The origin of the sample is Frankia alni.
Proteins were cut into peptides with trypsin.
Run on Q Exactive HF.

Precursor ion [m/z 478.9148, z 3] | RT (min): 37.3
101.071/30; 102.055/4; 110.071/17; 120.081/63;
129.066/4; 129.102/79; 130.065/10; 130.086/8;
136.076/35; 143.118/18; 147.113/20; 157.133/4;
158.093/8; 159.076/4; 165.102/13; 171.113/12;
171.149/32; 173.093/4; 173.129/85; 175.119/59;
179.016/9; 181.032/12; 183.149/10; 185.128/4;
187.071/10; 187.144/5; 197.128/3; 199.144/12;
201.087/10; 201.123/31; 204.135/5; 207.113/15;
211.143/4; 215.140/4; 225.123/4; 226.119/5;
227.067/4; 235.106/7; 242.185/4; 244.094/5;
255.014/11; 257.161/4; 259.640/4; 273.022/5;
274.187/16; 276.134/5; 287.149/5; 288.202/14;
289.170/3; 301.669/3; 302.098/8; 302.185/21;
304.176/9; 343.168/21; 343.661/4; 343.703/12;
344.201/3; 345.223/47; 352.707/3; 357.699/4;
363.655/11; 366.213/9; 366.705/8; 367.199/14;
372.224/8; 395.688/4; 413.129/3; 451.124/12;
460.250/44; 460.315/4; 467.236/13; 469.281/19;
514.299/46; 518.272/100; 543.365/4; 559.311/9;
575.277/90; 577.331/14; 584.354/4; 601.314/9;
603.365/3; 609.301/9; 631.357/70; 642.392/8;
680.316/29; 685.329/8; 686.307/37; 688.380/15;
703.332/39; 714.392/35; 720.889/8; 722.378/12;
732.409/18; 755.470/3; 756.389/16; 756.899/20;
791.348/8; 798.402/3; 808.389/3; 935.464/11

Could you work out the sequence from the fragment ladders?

Neutral mass 1433.723 Da (precursor m/z 478.9148, 3+).

Series: y; read from: C-terminus; start: water plus a proton (19.018):
y1 175.119: +156.101 = R
y2 274.187: +99.068 = V
y3 345.223: +71.036 = A
y4 460.250: +115.027 = D
y5 575.277: +115.027 = D
y6 703.332: +128.055 = Q
The gap from the last y ion to the whole peptide (MH+) is 731.40, which corresponds to a stretch that the mass alone does not identify

The b ions, taken from the N-terminus, build up from a proton (1.007):
b2 304.176: +303.169 = a gap that may be F + R (this step gives no order)
b4 518.272: +214.096 = a gap that may be D + V (this step gives no order)
b5 631.357: +113.085 = L/I
b6 732.409: +101.052 = T

From these steps alone: [gap 303.169][gap 214.096]LTQDDAVR. Mass does not tell L from I, so L stands for either.

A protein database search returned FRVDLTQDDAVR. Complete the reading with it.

303.169: FR, 303.170 by calculation
214.096: VD, 214.095 by calculation
The peptide's calculated mass is 1433.726 Da.

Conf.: 99%
What each peak is: 175.119 is y1+; 274.187 is y2+; 345.223 is y3+; 460.250 is y4+; 575.277 is y5+; 703.332 is y6+; 304.176 is b2+; 518.272 is b4+; 259.640 is b4++; 631.357 is b5+; 732.409 is b6+; 366.705 is b6++; 158.093 is y1-NH3+; 257.161 is y2-NH3+; 685.329 is y6-H2O+; 686.307 is y6-NH3+; 343.168 is y6-H2O++; 343.661 is y6-NH3++; 287.149 is b2-NH3+; 714.392 is b6-H2O+; 357.699 is b6-H2O++; 143.118 is internal AV-CO; 159.076 is internal DA-CO; 171.113 is internal AV; 187.071 is internal DA; 187.144 is internal LT-CO; 197.128 is internal LT-H2O; 215.140 is internal LT; 244.094 is internal QD; 302.098 is internal DDA; 101.071 is immonium Q; 120.081 is immonium F